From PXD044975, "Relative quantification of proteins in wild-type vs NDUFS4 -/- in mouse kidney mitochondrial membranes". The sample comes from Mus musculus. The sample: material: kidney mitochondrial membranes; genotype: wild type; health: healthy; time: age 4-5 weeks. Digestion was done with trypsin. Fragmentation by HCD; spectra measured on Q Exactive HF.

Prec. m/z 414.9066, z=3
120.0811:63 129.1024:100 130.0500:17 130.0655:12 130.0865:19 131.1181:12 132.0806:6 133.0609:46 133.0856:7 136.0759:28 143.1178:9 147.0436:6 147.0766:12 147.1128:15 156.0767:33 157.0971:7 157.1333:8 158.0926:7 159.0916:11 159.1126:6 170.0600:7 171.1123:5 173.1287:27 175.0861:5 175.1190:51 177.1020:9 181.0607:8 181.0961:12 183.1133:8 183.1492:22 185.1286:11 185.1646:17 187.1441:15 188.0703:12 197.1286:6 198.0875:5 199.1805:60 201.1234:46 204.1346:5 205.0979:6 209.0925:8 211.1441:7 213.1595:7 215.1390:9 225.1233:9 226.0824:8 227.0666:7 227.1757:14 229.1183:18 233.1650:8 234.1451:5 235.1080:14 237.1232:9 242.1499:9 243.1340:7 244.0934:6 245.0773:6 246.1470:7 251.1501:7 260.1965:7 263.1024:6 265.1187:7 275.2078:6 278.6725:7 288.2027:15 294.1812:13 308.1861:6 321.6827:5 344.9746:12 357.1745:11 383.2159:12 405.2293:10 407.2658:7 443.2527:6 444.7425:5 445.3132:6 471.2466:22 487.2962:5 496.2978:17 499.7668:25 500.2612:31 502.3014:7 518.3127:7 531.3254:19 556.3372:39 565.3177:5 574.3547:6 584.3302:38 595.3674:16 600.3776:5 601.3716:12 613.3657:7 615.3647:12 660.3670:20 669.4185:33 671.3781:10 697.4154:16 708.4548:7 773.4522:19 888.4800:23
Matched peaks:
- y(1) +R, 175.12
- y(2) +I, 288.20
- y(4) +DK, 531.33
- y(5) +E, 660.37
- y(6) +L, 773.45
- y(7) +D, 888.48
- y(7)++, 444.74
- y(9)++ +LQ, 565.32
- b(2) +IL, 227.18
- y(1)-NH3, 158.09
- y(5)-H2O++, 321.68
- y(8)-H2O++, 499.77
- y(8)-NH3++, 500.26
- a(2), 199.18
- int. LQD, 357.17
Rank 1: ILQDLEDKIR
Reliability: confident, 99%
Modifications: none; Monoisotopic mass: 1241.6980 Da; Matched intensity: 21%; Bonds covered: 8 of 9; Protein's organism: Mus musculus; Residues the ladder does not order: D7-K8